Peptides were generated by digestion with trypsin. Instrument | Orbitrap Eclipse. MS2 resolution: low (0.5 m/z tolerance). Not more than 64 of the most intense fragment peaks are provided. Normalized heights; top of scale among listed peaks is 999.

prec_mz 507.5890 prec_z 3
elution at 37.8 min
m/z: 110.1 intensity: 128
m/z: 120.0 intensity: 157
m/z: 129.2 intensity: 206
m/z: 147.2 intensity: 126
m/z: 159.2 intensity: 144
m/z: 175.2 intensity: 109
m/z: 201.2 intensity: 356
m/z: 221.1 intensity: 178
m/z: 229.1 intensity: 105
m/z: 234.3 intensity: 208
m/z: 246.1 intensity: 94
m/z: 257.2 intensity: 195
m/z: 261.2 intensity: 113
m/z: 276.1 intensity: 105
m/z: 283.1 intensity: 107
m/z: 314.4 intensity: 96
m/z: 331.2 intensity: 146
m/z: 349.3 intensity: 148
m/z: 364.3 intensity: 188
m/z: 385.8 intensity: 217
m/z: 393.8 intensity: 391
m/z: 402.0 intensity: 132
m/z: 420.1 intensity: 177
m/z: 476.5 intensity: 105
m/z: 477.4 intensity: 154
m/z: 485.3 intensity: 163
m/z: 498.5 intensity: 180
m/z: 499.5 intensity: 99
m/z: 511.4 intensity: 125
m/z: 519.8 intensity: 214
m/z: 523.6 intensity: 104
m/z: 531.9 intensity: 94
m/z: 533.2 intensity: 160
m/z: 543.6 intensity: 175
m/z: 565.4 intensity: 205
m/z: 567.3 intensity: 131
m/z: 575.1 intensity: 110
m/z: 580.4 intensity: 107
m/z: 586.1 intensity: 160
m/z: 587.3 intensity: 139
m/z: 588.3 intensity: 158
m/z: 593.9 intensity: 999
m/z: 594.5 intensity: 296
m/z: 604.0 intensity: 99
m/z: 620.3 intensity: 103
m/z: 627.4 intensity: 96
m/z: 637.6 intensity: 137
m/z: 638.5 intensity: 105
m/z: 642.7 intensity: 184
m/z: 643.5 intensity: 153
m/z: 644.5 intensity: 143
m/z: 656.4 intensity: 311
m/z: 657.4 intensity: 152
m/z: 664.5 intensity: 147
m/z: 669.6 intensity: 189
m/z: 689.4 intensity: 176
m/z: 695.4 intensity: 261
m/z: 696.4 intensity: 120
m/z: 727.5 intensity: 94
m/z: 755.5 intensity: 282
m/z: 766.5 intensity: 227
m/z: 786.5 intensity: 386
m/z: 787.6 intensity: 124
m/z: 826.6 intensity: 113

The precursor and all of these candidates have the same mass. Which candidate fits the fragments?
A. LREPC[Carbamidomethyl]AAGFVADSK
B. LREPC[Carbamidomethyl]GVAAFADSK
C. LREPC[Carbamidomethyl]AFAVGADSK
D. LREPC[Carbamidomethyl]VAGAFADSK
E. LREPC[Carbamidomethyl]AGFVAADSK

The answer is LREPC[Carbamidomethyl]VAGAFADSK, option D. Matches (b and y ions) = 11 for A, 11 for B, 11 for C, 15 for D and 11 for E.

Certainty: very strong, 99%
Fragment assignments: 147.2 (y1), 234.3 (y2), 349.3 (y3), 567.3 (y5), 695.4 (y7), 766.5 (y8), 656.4 (b5), 755.5 (b6), 826.6 (b7), 129.2 (y1-18), 331.2 (y3-18), 120.0 (imm F), 657.4 (b5 13C), 696.4 (y7 13C)